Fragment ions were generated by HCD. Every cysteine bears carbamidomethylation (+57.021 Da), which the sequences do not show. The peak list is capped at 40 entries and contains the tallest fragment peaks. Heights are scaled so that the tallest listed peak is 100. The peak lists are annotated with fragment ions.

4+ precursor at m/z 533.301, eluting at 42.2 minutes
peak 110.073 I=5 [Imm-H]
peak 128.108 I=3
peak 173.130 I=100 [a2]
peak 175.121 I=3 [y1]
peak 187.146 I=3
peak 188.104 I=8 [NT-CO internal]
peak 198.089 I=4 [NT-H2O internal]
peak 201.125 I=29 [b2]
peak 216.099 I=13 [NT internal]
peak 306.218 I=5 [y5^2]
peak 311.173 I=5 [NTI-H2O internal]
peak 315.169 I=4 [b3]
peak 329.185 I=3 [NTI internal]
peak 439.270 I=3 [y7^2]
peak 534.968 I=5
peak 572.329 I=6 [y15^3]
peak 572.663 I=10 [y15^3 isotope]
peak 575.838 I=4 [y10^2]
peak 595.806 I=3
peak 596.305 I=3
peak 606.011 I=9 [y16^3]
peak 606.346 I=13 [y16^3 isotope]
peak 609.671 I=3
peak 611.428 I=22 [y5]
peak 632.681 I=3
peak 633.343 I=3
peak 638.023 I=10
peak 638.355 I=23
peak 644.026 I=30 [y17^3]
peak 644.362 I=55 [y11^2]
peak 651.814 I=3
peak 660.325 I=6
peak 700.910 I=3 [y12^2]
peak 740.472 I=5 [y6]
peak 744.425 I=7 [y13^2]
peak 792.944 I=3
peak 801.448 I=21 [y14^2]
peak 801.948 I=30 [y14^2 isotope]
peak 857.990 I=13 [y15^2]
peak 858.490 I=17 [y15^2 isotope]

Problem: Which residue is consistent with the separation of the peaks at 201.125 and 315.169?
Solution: The difference is 114.044, which corresponds to asparagine (N), residue mass 114.043.

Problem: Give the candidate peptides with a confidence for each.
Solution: TVNTINSIHSSVHEPLLIR, 0.99